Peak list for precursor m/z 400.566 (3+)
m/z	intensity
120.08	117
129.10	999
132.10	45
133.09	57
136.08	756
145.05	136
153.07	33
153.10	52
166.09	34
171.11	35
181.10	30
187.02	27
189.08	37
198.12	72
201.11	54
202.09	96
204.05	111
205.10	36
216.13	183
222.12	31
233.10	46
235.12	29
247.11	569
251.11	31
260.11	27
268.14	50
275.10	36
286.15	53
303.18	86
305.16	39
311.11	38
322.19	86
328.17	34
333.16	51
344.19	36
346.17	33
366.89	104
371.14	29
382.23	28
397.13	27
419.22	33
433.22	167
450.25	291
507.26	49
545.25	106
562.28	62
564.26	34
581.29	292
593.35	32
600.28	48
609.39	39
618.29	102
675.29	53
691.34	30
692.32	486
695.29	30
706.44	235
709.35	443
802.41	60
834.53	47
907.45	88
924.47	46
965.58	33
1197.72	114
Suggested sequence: HPMKPHRLAL (confidence 0.90)
Modifications: none
Chemical formula: C54H90N18O11S
Monoisotopic mass: 1198.6757 Da
Source protein: Histone deacetylase 3 (HDAC3, O15379)
Organism: Homo sapiens
Precursor neutral mass: 1198.676 Da
Annotation: 132.10 [y1], 235.12 [b2], 609.39 [y5], 706.44 [y6], 834.53 [y7], 965.58 [y8]

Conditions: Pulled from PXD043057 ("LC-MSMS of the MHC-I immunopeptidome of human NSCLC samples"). organism=Homo sapiens. Conditions of this sample: material: lung tumor tissue; clinical group: non-small cell lung carcinoma; extract: MHC class I immunoprecipitation (W6/32), eluted peptides. The samples were not digested with a protease. Acquisition was done on orbitrap.